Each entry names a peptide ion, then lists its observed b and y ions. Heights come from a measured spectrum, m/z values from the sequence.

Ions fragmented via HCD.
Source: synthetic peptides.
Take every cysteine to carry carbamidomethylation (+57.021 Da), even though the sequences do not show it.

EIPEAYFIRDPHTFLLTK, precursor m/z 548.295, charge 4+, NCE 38
248.1605 / 10000 <y2>
722.4447 / 7270 <y6>
147.1128 / 6606 <y1>
478.7818 / 6585 <y8^2+>
430.2554 / 6042 <y7^2+>
361.2445 / 3851 <y3>
621.3970 / 2832 <y5>
474.3286 / 2796 <y4>
243.1339 / 2734 <b2>
861.4723 / 2372 <y14^2+>
859.5036 / 2125 <y7>
956.5564 / 1559 <y8>
925.9936 / 1466 <y15^2+>
744.4221 / 1152 <y12^2+>
825.9537 / 720 <y13^2+>
666.3351 / 279 <b11^2+>
670.8879 / 251 <y11^2+>
340.1867 / 212 <b3>

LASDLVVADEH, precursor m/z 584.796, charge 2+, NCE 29
185.1284 / 10000 <b2>
570.2518 / 9648 <y5>
471.1834 / 6670 <y4>
669.3203 / 6069 <y6>
156.0768 / 5298 <y1>
984.4633 / 5098 <y9>
387.1874 / 4434 <b4>
285.1194 / 3379 <y2>
400.1463 / 3025 <y3>
782.4043 / 1763 <y7>
500.2715 / 1584 <b5>
1055.5004 / 1578 <y10>
272.1605 / 1499 <b3>
897.4312 / 1250 <y8>
599.3399 / 822 <b6>
391.7058 / 197 <y7^2+>
698.4083 / 139 <b7>
492.7353 / 99 <y9^2+>
335.1638 / 73 <y6^2+>
285.6295 / 25 <y5^2+>

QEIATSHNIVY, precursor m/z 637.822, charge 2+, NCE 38
182.0812 / 10000 <y1>
258.1085 / 3381 <b2>
281.1496 / 1832 <y2>
371.1925 / 1214 <b3>
441.2092 / 693 <b8^2+>
881.4112 / 667 <b8>
904.4523 / 501 <y8>

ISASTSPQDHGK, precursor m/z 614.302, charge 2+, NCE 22
514.2438 / 10000 <y10^2+>
557.7598 / 8208 <y11^2+>
681.3315 / 6431 <y6>
768.3635 / 5425 <y7>
869.4112 / 4456 <y8>
956.4432 / 3352 <y9>
478.7253 / 2803 <y9^2+>
1027.4803 / 2490 <y10>
201.1234 / 2159 <b2>
341.1932 / 2043 <y3>
359.1925 / 1794 <b4>
1114.5123 / 1329 <y11>
1024.4694 / 731 <b10>
887.4105 / 727 <b9>
547.2722 / 682 <b6>
460.2402 / 651 <b5>
204.1343 / 549 <y2>
456.2201 / 446 <y4>
384.6854 / 400 <y7^2+>

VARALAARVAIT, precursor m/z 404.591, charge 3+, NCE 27
490.3116 / 10000 <b10^2+>
546.8536 / 8477 <b11^2+>
120.0655 / 4319 <y1>
405.2589 / 962 <b8^2+>
454.7931 / 836 <b9^2+>
556.8486 / 682 <y11^2+>
327.2083 / 452 <b7^2+>
327.2139 / 452 <b3>
511.3351 / 263 <b5>
630.3933 / 193 <y6>
233.1496 / 174 <y2>
701.4304 / 172 <y7>
582.3722 / 146 <b6>
398.2510 / 120 <b4>
521.3300 / 114 <y10^2+>
979.6160 / 69 <b10>
256.1712 / 67 <b5^2+>
653.4093 / 65 <b7>
559.3562 / 59 <y5>
171.1128 / 54 <b2>
291.6897 / 18 <b6^2+>
199.6292 / 17 <b4^2+>

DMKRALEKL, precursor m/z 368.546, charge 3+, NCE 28
429.2820 / 10000 <y7^2+>
132.1019 / 5508 <y1>
486.7684 / 4414 <b8^2+>
494.8022 / 3140 <y8^2+>
844.4346 / 2169 <b7>
260.1969 / 1888 <y2>
365.2345 / 1426 <y6^2+>
422.7209 / 1148 <b7^2+>
715.3920 / 970 <b6>
389.2395 / 944 <y3>
247.0747 / 385 <b2>
358.1996 / 276 <b6^2+>
602.3079 / 276 <b5>

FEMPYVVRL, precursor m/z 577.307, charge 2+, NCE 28
746.4559 / 10000 <y6>
277.1183 / 7891 <b2>
877.4964 / 3794 <y7>
373.7316 / 3135 <y6^2+>
439.2519 / 2141 <y7^2+>
649.4032 / 967 <y5>
486.3398 / 597 <y4>
1006.5390 / 586 <y8>
408.1588 / 507 <b3>
387.2714 / 342 <y3>
288.2030 / 182 <y2>
132.1019 / 155 <y1>

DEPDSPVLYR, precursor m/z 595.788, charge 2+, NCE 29
473.7533 / 10000 <y8^2+>
946.4993 / 5200 <y8>
734.4196 / 4385 <y6>
647.3875 / 3965 <y5>
849.4465 / 3101 <y7>
245.0768 / 1454 <b2>
175.1190 / 1288 <y1>
338.1823 / 822 <y2>
451.2664 / 821 <y3>
550.3348 / 646 <y4>
367.7134 / 230 <y6^2+>
342.1296 / 194 <b3>
324.1974 / 183 <y5^2+>

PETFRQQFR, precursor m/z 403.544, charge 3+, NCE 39
175.1190 / 10000 <y1>
556.2858 / 3374 <y8^2+>
491.7645 / 2407 <y7^2+>
578.3045 / 1874 <y4>
450.2459 / 1379 <y3>
227.1026 / 1047 <b2>
322.1874 / 958 <y2>

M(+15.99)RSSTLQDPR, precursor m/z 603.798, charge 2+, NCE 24
272.1717 / 10000 <y2>
935.4251 / 7275 <b8>
175.1190 / 87 <y1>
903.4531 / 35 <y8>
304.1438 / 22 <b2>
820.3982 / 15 <b7>

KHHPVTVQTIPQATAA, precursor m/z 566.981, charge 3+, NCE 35
571.3275 / 10000 <b10^2+>
161.0921 / 9446 <y2>
514.7855 / 8194 <b9^2+>
403.2201 / 3647 <b3>
464.2616 / 2850 <b8^2+>
1141.6477 / 2576 <b10>
683.8831 / 2012 <b12^2+>
266.1612 / 1854 <b2>
262.1397 / 1395 <y3>
719.4017 / 1137 <b13^2+>
400.2323 / 1131 <b7^2+>
619.8538 / 1129 <b11^2+>
300.1743 / 907 <b5^2+>
350.6981 / 906 <b6^2+>
599.3412 / 904 <b5>
1028.5636 / 785 <b9>
799.4573 / 782 <b7>
700.3889 / 520 <b6>
927.5159 / 450 <b8>
671.3723 / 409 <y7>
333.1768 / 378 <y4>
500.2728 / 223 <b4>
769.9255 / 167 <b14^2+>
250.6400 / 95 <b4^2+>

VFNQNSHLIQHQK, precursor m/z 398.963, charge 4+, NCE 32
412.2303 / 10000 <y3>
653.3729 / 8892 <y5>
766.4570 / 6899 <y6>
275.1714 / 6187 <y2>
540.2889 / 6060 <y4>
673.8499 / 4985 <y11^2+>
552.7991 / 4431 <y9^2+>
452.2616 / 4182 <y7^2+>
495.7776 / 4077 <y8^2+>
147.1128 / 3213 <y1>
247.1441 / 2661 <b2>
903.5159 / 2057 <y7>
383.7321 / 1600 <y6^2+>
990.5479 / 1304 <y8>
327.1901 / 1300 <y5^2+>
616.8284 / 966 <y10^2+>
1104.5908 / 917 <y9>
470.7354 / 644 <b8^2+>
206.6188 / 365 <y3^2+>
361.1870 / 340 <b3>
940.4636 / 324 <b8>
330.8542 / 294 <y8^3+>

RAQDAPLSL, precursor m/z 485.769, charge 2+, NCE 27
752.4050 / 10000 <b7>
542.2681 / 9106 <b5>
219.1339 / 6392 <y2>
839.4370 / 3196 <b8>
132.1019 / 2830 <y1>
320.1641 / 2415 <b6^2+>
471.2310 / 2070 <b4>
271.6377 / 1020 <b5^2+>
429.2708 / 1016 <y4>
420.2221 / 820 <b8^2+>
376.7061 / 268 <b7^2+>
639.3209 / 182 <b6>
356.2041 / 166 <b3>
236.1192 / 132 <b4^2+>